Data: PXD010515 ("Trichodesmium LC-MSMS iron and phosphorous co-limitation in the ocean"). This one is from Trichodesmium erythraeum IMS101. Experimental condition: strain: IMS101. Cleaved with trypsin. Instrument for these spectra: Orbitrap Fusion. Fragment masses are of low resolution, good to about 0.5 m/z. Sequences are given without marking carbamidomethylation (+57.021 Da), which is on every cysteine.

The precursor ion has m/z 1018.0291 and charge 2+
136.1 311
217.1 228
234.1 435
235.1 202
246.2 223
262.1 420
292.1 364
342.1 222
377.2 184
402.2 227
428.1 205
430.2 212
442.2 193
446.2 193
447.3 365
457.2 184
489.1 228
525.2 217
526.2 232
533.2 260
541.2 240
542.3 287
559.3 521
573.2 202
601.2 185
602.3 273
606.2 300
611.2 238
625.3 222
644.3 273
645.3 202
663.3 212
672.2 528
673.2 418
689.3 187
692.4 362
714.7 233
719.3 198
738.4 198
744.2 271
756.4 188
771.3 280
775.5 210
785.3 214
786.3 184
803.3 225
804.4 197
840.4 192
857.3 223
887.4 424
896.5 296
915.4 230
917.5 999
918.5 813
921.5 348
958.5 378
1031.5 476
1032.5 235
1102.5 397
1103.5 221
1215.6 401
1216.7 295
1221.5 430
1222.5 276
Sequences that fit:
  NFDTQTLLANPQGFELVK - confident, 99%
Modifications: none
Theoretical neutral mass: 2034.0422 Da
Bonds covered: 8 of 17
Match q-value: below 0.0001
Neutral mass: 2034.044 Da
Order not fixed by the main ion series: N1-F2, T4-Q5, T6-L8, P11-Q12, G13-L16, V17-K18
Assignments:
136.1 311 ?
217.1 228 ?
234.1 435 a2
235.1 202 ?
246.2 223 y2
262.1 420 b2
292.1 364 ?
342.1 222 ?
377.2 184 b3
402.2 227 ?
428.1 205 ?
430.2 212 ?
442.2 193 ?
446.2 193 ?
447.3 365 ?
457.2 184 ?
489.1 228 ?
525.2 217 ?
526.2 232 ?
533.2 260 ?
541.2 240 ?
542.3 287 ?
559.3 521 ?
573.2 202 ?
601.2 185 ?
602.3 273 ?
606.2 300 b5
611.2 238 ?
625.3 222 ?
644.3 273 ?
645.3 202 ?
663.3 212 ?
672.2 528 ?
673.2 418 ?
689.3 187 b6-H2O
692.4 362 y6
714.7 233 ?
719.3 198 ?
738.4 198 ?
744.2 271 ?
756.4 188 ?
771.3 280 ?
775.5 210 ?
785.3 214 ?
786.3 184 ?
803.3 225 b7-NH3
804.4 197 ?
840.4 192 ?
857.3 223 ?
887.4 424 y16(2+)
896.5 296 ?
915.4 230 b8-H2O
917.5 999 y8
918.5 813 ?
921.5 348 ?
958.5 378 ?
1031.5 476 y9
1032.5 235 y9 isotope
1102.5 397 y10
1103.5 221 y10 isotope
1215.6 401 y11 or b11
1216.7 295 ?
1221.5 430 ?
1222.5 276 ?